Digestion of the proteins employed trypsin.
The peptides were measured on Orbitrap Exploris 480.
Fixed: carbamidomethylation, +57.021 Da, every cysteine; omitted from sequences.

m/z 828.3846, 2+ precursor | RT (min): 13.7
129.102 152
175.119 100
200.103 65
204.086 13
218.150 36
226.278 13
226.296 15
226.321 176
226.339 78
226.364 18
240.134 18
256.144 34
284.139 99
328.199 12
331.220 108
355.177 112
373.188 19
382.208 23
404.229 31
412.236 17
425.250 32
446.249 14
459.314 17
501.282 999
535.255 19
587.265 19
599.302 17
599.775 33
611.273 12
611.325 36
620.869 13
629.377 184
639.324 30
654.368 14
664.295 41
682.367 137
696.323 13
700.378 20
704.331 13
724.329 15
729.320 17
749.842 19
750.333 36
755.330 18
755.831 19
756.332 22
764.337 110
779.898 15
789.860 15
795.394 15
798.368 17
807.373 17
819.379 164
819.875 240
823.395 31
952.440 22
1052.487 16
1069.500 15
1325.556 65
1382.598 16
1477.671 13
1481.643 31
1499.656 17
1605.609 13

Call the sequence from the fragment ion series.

The precursor is at m/z 828.3846, its charge is 2+, and its neutral mass is 1654.755 Da.

y-ion series, C-terminus onward, starting at 19.018 (water plus a proton):
y1 175.119: +156.101 = R
y2 331.220: +156.101 = R
y3 446.249: +115.029 = D
y5 704.331: +258.082 = perhaps E + E
y 1069.500: +365.169 = a gap, left open
Subtract the last y ion from the whole peptide (MH+): 586.26 = a gap, left open

b ladder, read from the N-terminal end, beginning with a proton (1.007):
b 587.265: +586.258 = a gap, left open
b 724.329: +137.064 = H
b 823.395: +99.066 = V
b 952.440: +129.045 = E
b 1325.556: +373.116 = a gap, left open
b 1481.643: +156.087 = R
Delta mass, final b ion to full peptide (MH+ minus water): 156.11 = R

These steps get as far as <gap 586.258>HVE<gap 258.082>DRR, leaving the gaps open.

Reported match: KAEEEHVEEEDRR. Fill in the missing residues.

Gap 586.258 -> KAEEE (586.260)
Gap 258.082 -> EE (258.085)
Its calculated mass is 1654.755 Da, and the precursor gives 1654.755.

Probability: 99%
Identified fragments: 175.119: y1 +R, 331.220: y2 +R, 446.249: y3 +D, 704.331: y5 +EE, 1069.500: y8 +HVE, 535.255: y8++, 599.775: y9++ +E, 664.295: y10++ +E, 764.337: y12++ +AE, 587.265: b5, 724.329: b6 +H, 823.395: b7 +V, 952.440: b8 +E, 1325.556: b11 +EED, 1481.643: b12 +R, 1052.487: y8-NH3, 755.330: y12-H2O++, 755.831: y12-NH3++, 795.394: a7, 819.379: precursor-H2O++, 819.875: precursor-NH3++, 756.332: y12-NH3++ 13C